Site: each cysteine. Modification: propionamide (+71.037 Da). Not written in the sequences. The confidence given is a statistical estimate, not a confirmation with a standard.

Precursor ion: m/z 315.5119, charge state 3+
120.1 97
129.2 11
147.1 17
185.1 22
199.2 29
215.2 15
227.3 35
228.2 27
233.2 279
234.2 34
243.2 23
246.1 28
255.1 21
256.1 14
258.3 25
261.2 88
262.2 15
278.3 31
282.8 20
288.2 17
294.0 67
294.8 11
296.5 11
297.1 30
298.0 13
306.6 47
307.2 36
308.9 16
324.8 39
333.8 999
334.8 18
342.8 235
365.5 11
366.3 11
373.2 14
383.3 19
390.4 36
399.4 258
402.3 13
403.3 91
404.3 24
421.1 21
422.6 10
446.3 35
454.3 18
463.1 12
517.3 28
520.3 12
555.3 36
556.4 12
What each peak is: 120.1 imm. F, 233.2 a2, 243.2 b2-H2O, 261.2 b2, 278.3 y5^2, 333.8 y6-H2O^2, 342.8 y6^2, 399.4 y7^2, 555.3 y5, 556.4 y5 13C
Call: FIETAHVK [0.99]
Chemical formula: C44H69N11O12; Calculated mass: 943.5127 Da; Bonds covered: 3 of 7; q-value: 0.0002; Precursor neutral mass: 943.514 Da; Order not fixed by the main ion series: T4-K8

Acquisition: Sample details: run type: fraction series; organism: Methanosaeta and Candidatus Velamenicoccus archaeovorus (enrichment culture); material: cells; medium: methanogenic medium with limonene as carbon source; extract: 10 000 S pellet (10kS cells); fraction: gel slice 04. The digest was prepared with trypsin. Fragment spectra were generated by CID and measured on LTQ Orbitrap Velos. Fragment masses are of low resolution, good to about 0.5 m/z.